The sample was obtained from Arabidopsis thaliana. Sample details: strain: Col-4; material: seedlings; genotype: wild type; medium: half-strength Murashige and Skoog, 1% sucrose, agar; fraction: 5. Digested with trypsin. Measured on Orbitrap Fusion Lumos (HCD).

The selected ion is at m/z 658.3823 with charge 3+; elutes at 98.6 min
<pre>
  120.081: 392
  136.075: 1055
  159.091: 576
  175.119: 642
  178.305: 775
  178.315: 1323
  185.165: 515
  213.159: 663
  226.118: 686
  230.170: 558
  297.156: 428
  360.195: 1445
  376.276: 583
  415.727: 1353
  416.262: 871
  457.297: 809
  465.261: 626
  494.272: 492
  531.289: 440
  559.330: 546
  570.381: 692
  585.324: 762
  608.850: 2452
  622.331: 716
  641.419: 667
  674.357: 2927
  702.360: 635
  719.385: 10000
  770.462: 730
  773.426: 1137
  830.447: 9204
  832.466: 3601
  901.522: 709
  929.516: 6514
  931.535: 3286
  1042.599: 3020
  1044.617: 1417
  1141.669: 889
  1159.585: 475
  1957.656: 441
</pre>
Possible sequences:
* (tmt)-SLEDVGVLVIPQATFR (prob. 0.99)
Mods: a TMT 6/10/11-plex tag on the N-terminus; Formula: C87[13C]4H150N21[15N]O26; Calculated monoisotopic mass: 1972.1196 Da; Mass error: +2.8 ppm; Matched intensity: 78%
Peak labels:
120.081  F immonium
175.119  y1
185.165  int VL-28
213.159  int VL
226.118  int PQ
230.170  tag ion
297.156  int PQA
360.195  y6^2
494.272  y4
559.330  b3
622.331  y5
674.357  b4
702.360  y6-17
719.385  y6
773.426  b5
830.447  b6
832.466  y7
901.522  a7
929.516  b7
931.535  y8
1042.599  b8
1044.617  y9
1141.669  b9